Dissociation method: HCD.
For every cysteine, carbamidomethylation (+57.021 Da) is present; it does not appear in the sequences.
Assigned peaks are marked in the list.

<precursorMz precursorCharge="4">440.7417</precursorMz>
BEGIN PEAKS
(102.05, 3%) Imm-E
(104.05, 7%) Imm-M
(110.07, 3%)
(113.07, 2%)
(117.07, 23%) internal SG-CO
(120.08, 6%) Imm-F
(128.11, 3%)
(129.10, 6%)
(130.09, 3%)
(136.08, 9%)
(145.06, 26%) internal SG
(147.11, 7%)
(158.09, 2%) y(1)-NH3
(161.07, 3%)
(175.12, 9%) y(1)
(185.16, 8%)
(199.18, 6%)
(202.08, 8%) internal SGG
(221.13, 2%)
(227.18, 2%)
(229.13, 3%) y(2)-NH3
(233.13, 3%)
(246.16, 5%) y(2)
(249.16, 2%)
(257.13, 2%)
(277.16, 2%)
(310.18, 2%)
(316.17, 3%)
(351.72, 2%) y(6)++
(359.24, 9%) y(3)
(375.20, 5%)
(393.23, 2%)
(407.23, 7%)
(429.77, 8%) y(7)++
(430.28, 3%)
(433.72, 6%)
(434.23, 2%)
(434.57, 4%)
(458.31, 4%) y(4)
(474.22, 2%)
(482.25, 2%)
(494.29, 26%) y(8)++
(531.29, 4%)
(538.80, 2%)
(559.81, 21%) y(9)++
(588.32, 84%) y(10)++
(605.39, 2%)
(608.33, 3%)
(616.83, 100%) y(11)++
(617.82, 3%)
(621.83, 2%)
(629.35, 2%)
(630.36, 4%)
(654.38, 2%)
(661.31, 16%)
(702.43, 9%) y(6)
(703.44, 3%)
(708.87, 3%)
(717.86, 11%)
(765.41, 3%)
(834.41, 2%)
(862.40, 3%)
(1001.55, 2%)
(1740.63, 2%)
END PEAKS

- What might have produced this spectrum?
  RQRSGGMERPFVLAR
Confidence: 0.99
Other contenders: n/a